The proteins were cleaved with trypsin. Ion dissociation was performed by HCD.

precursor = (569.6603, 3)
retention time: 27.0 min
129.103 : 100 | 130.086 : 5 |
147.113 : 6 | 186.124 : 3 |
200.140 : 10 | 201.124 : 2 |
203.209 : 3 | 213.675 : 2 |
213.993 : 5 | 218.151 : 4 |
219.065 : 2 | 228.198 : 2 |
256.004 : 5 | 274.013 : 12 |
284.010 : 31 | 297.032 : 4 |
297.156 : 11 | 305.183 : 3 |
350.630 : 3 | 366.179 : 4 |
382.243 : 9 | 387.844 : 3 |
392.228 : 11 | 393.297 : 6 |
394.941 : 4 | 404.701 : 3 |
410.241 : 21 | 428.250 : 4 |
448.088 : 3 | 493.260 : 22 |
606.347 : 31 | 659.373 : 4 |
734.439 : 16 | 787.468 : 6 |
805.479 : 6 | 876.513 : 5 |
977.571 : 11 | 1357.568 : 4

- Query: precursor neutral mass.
  1705.959 Da, the result of (m/z minus 1.00728) times 3.

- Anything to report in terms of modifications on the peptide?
  No, none to report.

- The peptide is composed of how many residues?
  Number of residues: 17.

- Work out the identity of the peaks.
  147.113 (y1 +K) | 218.151 (y2 +A) | 305.183 (y3 +S) | 493.260 (y5 +ST) | 606.347 (y6 +L) | 734.439 (y7 +K) | 805.479 (y8 +A) | 876.513 (y9 +A) | 977.571 (y10 +T) | 428.250 (b4) | 129.103 (y1-18) | 130.086 (y1-17) | 200.140 (y2-18) | 201.124 (y2-17) | 787.468 (y8-18) | 297.156 (b3-18) | 410.241 (b4-18)

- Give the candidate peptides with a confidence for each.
  EGKISSKTAAKLSTSAK
Confidence: 99%
Alternatives: none found